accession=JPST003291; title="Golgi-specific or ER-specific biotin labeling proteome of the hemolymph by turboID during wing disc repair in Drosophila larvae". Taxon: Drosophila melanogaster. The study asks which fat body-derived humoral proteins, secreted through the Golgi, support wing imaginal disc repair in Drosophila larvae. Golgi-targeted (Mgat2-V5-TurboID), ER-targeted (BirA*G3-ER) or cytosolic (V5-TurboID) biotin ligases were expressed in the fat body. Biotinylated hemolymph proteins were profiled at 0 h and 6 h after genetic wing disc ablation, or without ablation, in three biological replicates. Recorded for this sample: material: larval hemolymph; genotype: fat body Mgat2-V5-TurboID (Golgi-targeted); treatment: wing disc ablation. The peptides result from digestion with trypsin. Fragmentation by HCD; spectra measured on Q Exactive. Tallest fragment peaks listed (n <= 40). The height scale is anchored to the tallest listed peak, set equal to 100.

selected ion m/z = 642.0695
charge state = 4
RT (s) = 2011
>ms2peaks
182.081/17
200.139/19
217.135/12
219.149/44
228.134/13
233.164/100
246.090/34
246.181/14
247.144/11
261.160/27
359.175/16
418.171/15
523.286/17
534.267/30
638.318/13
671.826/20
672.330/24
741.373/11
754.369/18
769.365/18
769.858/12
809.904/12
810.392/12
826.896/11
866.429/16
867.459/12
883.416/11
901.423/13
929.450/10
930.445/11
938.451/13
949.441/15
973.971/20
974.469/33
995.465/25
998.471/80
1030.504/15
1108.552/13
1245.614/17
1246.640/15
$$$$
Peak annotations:
246.181	y2 +VK
523.286	y4 +NY
638.318	y5 +D
866.429	y7 +EV
995.465	y8 +E
1108.552	y9 +I
1245.614	y10 +H
741.373	y12++ +HV
809.904	y13++ +H
938.451	y15++ +EQ
973.971	y16++ +A
1030.504	y17++ +L
261.160	b2 +FL
929.450	b8-H2O
930.445	b8-NH3
233.164	a2
359.175	internal-LMN
974.469	y16++ M+1
ID: FLMNLAEQHHVHIEEVDNYVK
Est. probability: 99%
Formula: C115H173N31O34S
Calculated mass: 2564.2482 Da
Error: +0.3 ppm
Matched intensity: 46%
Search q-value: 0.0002
Taxon: Drosophila melanogaster
Precursor neutral mass: 2564.249 Da
Stretches of unproven order: F1-L2, M3-N4, E7-Q8, H10-V11, E15-V16, N18-Y19, V20-K21